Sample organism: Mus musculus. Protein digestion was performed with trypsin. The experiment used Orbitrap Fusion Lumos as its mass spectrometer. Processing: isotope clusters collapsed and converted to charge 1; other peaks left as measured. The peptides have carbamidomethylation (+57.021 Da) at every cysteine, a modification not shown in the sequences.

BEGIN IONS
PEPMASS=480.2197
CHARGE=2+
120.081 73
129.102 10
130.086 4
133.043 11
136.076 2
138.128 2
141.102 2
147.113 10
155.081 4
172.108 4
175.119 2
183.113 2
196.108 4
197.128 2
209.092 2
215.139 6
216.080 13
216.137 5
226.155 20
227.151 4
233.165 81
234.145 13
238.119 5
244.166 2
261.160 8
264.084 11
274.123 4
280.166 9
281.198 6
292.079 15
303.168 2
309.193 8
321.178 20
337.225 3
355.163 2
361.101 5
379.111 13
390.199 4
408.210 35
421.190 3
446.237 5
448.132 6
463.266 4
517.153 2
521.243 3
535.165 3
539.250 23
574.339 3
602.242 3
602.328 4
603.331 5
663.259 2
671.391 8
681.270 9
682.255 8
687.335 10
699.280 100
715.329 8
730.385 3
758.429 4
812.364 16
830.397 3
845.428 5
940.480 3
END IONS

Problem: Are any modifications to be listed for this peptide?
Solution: No, none to report.

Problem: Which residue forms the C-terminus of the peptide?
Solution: Residue: lysine (K).

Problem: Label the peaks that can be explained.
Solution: 147.11 [y1 +K] | 234.15 [y2 +S] | 321.18 [y3 +S] | 408.21 [y4 +S] | 539.25 [y5 +M] | 699.28 [y6 +C] | 812.36 [y7 +I] | 261.16 [b2 +FI] | 421.19 [b3 +C] | 129.10 [y1-H2O] | 130.09 [y1-NH3] | 216.14 [y2-H2O] | 303.17 [y3-H2O] | 390.20 [y4-H2O] | 521.24 [y5-H2O] | 681.27 [y6-H2O] | 682.26 [y6-NH3] | 233.17 [a2] | 264.08 [CM-CO internal] | 274.12 [IC internal] | 292.08 [CM internal] | 361.10 [CMS-H2O internal] | 379.11 [CMS internal] | 120.08 [imm. F] | 133.04 [imm. C(cam)]

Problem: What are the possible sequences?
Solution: FICMSSSK
Estimated confidence: 0.99
Also possible: none found

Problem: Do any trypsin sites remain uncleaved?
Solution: No site was missed.

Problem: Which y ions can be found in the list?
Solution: y1, y2, y3, y4, y5, y6 and y7.

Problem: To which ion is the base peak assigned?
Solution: m/z 699.280 is due to y6, that is, the last 6 residues (CMSSSK), charge 1+.